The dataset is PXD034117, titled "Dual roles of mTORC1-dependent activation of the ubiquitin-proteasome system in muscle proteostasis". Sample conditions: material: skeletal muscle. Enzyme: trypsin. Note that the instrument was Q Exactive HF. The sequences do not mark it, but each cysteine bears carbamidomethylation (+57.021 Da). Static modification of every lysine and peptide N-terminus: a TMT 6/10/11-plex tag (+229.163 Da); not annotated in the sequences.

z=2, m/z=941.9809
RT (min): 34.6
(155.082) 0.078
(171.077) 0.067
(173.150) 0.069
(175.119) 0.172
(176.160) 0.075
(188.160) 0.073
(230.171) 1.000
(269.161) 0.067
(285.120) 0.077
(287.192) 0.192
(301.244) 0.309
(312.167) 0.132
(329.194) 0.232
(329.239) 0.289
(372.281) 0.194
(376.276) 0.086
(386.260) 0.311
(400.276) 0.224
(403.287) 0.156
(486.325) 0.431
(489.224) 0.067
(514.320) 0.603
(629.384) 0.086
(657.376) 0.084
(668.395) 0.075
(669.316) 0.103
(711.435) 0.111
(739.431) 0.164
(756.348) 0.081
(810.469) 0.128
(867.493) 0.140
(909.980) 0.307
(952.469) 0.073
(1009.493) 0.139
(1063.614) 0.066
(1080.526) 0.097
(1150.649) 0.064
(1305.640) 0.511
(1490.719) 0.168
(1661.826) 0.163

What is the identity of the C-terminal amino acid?
R, that is, arginine.

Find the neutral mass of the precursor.
By the relation M = (m/z − 1.00728) × 2, M is 1881.947 Da.

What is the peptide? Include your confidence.
VGQPGAAGPVSPM[Oxidation]CPGR
Posterior probability: 0.99

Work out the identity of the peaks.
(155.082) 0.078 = internal PG
(171.077) 0.067 = none
(173.150) 0.069 = none
(175.119) 0.172 = y1
(176.160) 0.075 = none
(188.160) 0.073 = none
(230.171) 1.000 = intact tag
(269.161) 0.067 = none
(285.120) 0.077 = none
(287.192) 0.192 = none
(301.244) 0.309 = a1
(312.167) 0.132 = y3-NH3
(329.194) 0.232 = y3
(329.239) 0.289 = b1
(372.281) 0.194 = none
(376.276) 0.086 = none
(386.260) 0.311 = b2
(400.276) 0.224 = none
(403.287) 0.156 = none
(486.325) 0.431 = a3
(489.224) 0.067 = y4
(514.320) 0.603 = b3
(629.384) 0.086 = none
(657.376) 0.084 = none
(668.395) 0.075 = b5
(669.316) 0.103 = y6-CH4SO
(711.435) 0.111 = a6
(739.431) 0.164 = b6
(756.348) 0.081 = y7-CH4SO
(810.469) 0.128 = b7
(867.493) 0.140 = b8
(909.980) 0.307 = p-CH4SO(2+)
(952.469) 0.073 = y9-CH4SO
(1009.493) 0.139 = y10-CH4SO
(1063.614) 0.066 = b10
(1080.526) 0.097 = y11-CH4SO
(1150.649) 0.064 = b11
(1305.640) 0.511 = y14-CH4SO
(1490.719) 0.168 = y16-CH4SO
(1661.826) 0.163 = none